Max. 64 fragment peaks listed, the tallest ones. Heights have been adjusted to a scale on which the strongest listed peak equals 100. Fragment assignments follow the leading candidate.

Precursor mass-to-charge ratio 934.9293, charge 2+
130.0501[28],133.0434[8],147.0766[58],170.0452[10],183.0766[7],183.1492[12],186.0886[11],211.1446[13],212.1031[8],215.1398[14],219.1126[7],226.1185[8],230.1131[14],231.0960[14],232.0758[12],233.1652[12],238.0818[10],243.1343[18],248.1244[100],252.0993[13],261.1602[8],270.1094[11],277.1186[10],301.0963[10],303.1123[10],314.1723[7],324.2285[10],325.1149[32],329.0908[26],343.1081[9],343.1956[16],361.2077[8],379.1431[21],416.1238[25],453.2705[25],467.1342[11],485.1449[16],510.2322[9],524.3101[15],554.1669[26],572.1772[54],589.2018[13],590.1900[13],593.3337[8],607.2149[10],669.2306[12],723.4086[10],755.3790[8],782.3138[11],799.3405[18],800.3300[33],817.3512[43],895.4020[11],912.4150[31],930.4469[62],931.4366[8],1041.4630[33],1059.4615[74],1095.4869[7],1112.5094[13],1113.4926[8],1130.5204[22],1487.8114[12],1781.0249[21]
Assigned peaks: y1 at 147.0766; y2 at 248.1244; y3 at 361.2077; b1 at 186.0886; b5 at 607.2149; b7 at 817.3512; b8 at 930.4469; b10 at 1130.5204; y1-NH3 at 130.0501; y2-H2O at 230.1131; y2-NH3 at 231.0960; y3-H2O at 343.1956; b2-NH3 at 329.0908; b3-NH3 at 416.1238; b5-H2O at 589.2018; b5-NH3 at 590.1900; b7-H2O at 799.3405; b7-NH3 at 800.3300; b8-H2O at 912.4150; b9-H2O at 1041.4630; b10-H2O at 1112.5094; b10-NH3 at 1113.4926; internal PL-CO at 183.1492; internal PL at 211.1446; internal LT at 215.1398; internal AF at 219.1126; internal AC(cam) at 232.0758; internal FL-CO at 233.1652; internal LE at 243.1343; internal FL at 261.1602; internal AC(cam)A at 303.1123; internal LEA at 314.1723; internal PLL at 324.2285; internal C(cam)AF at 379.1431; internal PLLE at 453.2705; internal PLLEA at 524.3101; immonium C(cam) at 133.0434
Assignment: (cam)-QC(cam)SSSPLLEAC(cam)AFLTQ
Confidence: more likely than not, 65%
Competing matches: none of these (less likely, 35%)

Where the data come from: Sample organism: Mus musculus. Experimental condition: strain: C57BL/6; material: knee joint cartilage; health: osteoarthritis (anterior cruciate ligament transection). The sample was digested using trypsin. Instrument for these spectra: Q Exactive HF.